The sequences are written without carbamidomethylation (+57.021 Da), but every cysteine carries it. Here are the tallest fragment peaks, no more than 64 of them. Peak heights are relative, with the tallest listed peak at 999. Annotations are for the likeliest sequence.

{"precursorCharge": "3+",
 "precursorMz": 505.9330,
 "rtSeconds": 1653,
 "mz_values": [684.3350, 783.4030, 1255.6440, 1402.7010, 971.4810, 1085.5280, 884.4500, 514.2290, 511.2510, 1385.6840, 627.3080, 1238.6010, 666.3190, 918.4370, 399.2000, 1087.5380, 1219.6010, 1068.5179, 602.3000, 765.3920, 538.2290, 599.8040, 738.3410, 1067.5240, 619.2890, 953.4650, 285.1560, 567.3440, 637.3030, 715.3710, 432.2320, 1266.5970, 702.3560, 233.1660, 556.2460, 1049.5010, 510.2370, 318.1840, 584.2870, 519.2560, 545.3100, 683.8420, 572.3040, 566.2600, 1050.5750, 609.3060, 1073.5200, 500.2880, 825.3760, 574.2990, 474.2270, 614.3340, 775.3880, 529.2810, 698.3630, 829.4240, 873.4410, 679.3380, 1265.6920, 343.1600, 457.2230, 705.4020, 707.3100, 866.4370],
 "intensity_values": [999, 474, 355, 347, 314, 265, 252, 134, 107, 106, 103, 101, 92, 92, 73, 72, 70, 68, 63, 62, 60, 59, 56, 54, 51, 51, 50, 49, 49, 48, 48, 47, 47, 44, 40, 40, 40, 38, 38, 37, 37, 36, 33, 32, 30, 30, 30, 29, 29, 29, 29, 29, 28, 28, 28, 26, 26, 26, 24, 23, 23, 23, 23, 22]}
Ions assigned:
* 399.20 = y3
* 514.23 = y4
* 627.31 = y5
* 684.34 = y6
* 783.40 = y7
* 884.45 = y8
* 971.48 = y9
* 1085.53 = y10
* 599.80 = y11(2+)
* 1255.64 = y12
* 1402.70 = y13
* 318.18 = b3
* 545.31 = b5
* 609.31 = y5-18
* 666.32 = y6-18
* 765.39 = y7-18
* 866.44 = y8-18
* 953.47 = y9-18
* 1067.52 = y10-18
* 1238.60 = y12-17
* 1385.68 = y13-17
* 614.33 = b6-18
* 715.37 = b7-18
* 233.17 = a2
* 285.16 = int GIN
* 1068.52 = y10-18+i
Call: IFGINSTVGIDDHK
ID confidence: 99%
Elemental formula: C67H106N18O22
Calculated monoisotopic mass: 1514.7729 Da
Error: +2.8 ppm
Intensity explained: 73%
Bond coverage: 11 of 13
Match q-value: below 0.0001
Organism: Phytophthora nicotianae
Neutral mass: 1514.777 Da
Order not fixed by the main ion series: D12-K14

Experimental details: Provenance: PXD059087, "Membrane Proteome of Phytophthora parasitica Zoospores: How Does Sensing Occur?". This sample is of Phytophthora nicotianae origin. The sample: material: zoospore flagella membrane fraction; time: zoospore stage; medium: V8 liquid medium, then 2% water agar for 7 days, zoospores released in water; extract: membrane-enriched (Mem-PER), SDS-PAGE gel band in-gel tryptic digest. The proteins underwent trypsin digestion. The mass spectrometer used for acquisition was timsTOF Pro.